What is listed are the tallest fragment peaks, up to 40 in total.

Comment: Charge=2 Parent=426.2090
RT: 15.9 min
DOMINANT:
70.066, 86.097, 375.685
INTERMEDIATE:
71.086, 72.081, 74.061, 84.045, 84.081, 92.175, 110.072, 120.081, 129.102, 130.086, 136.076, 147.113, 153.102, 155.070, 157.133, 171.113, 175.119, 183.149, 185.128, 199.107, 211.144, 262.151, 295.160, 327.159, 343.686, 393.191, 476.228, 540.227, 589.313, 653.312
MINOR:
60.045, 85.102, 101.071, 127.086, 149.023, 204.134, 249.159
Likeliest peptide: TPLM[+15.9949]MSR, very high
PTMs: oxidation on M4
Formula: C34H62N10O11S2
Mass error: -0.8 ppm
Explained intensity: 70%
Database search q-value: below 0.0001
Taxon: Aliivibrio salmonicida
Marked peaks: imm S = 60.045, imm P = 70.066, a1 = 74.061, imm L/I = 86.097, a2 = 171.113, y1 = 175.119, PL-CO internal = 183.149, b2 = 199.107, PL internal = 211.144, y2 = 262.151, y5-CH4SO^2+ = 295.160, y5^2+ = 327.159, y6-CH4SO^2+ = 343.686, y6^2+ = 375.685, y3 = 393.191, y4-CH4SO = 476.228, y4 = 540.227, y5-CH4SO = 589.313, y5 = 653.312

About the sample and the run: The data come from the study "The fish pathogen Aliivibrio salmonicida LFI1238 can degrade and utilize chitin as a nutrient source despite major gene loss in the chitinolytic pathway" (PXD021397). Origin (species): Aliivibrio salmonicida LFI1238. Sample conditions: strain: LFI1238; medium: minimal medium with 1% beta-chitin as sole carbon source; time: mid-exponential phase. The digest was prepared with trypsin. MS instrument: Q Exactive | fragmentation: HCD.